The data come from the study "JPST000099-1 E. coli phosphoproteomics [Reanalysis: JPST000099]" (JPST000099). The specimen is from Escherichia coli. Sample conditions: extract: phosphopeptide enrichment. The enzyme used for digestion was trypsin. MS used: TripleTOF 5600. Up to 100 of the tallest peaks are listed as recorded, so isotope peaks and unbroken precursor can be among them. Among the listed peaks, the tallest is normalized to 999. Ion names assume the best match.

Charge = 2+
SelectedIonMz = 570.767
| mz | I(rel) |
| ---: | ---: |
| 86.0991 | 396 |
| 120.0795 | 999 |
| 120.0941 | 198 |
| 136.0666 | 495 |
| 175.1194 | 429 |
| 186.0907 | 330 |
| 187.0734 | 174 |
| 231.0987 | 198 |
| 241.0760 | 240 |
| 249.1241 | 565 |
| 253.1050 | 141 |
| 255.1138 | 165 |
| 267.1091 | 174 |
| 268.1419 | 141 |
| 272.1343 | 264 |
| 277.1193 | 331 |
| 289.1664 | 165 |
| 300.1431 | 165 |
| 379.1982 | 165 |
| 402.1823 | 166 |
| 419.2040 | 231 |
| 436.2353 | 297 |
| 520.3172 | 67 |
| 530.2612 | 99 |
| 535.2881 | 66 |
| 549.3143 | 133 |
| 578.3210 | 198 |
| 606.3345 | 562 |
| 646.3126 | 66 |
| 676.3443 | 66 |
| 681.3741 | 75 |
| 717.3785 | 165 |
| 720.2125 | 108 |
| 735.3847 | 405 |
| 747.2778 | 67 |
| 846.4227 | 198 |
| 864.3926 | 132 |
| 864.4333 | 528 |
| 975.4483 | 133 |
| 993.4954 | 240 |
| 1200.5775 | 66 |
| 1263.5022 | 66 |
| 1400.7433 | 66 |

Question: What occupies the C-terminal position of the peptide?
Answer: Arginine, written R.

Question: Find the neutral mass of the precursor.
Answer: Applying (m/z − 1.00728) × 2 yields 1139.519 Da.

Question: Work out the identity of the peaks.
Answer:
m/z 86.0991: imm L/I
m/z 120.0795: imm F
m/z 175.1194: y1
m/z 187.0734: internal-EG
m/z 249.1241: a2
m/z 272.1343: y2-NH3
m/z 277.1193: b2
m/z 289.1664: y2
m/z 419.2040: y3-NH3
m/z 436.2353: y3
m/z 549.3143: y4
m/z 606.3345: y5
m/z 717.3785: y6-H2O
m/z 735.3847: y6
m/z 846.4227: y7-H2O
m/z 864.4333: y7
m/z 975.4483: y8-H2O

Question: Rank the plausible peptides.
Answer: FEEEGIFNR (0.99)

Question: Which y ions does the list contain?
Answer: y1, y2, y3, y4, y5, y6 and y7.